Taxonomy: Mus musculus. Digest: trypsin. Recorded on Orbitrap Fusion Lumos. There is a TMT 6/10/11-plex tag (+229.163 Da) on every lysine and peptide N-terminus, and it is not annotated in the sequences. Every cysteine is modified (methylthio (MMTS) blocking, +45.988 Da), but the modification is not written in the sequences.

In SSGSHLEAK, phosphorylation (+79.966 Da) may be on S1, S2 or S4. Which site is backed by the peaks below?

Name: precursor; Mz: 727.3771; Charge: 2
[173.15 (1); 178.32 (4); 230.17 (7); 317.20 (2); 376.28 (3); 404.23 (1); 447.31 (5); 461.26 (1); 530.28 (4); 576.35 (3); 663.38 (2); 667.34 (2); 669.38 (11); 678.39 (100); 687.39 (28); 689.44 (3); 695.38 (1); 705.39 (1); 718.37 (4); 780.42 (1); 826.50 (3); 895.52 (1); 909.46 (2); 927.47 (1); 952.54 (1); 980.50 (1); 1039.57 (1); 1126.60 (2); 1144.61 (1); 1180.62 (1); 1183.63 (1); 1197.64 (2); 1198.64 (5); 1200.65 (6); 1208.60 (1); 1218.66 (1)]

The modification resides on S4; written in full, SSGS(+79.97)HLEAK. S4 fits b2 at 404.23 and b3 at 461.26; the alternative, S2, fails to. With the modification on S4 there is a fit to b1 at 317.20, b2 at 404.23 and b3 at 461.26; with it on S1 there is not.

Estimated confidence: 0.99
Fragment ions: 376.28 is y1 +K; 447.31 is y2 +A; 576.35 is y3 +E; 689.44 is y4 +L; 826.50 is y5 +H; 317.20 is b1 +S; 404.23 is b2 +S; 461.26 is b3 +G; 895.52 is y6-H3PO4; 952.54 is y7-H3PO4; 1039.57 is y8-H3PO4; 530.28 is b4-H3PO4; 667.34 is b5-H3PO4; 780.42 is b6-H3PO4; 909.46 is b7-H3PO4; 980.50 is b8-H3PO4; 678.39 is parent-H3PO4(2+); 718.37 is parent-H2O(2+); 230.17 is whole tag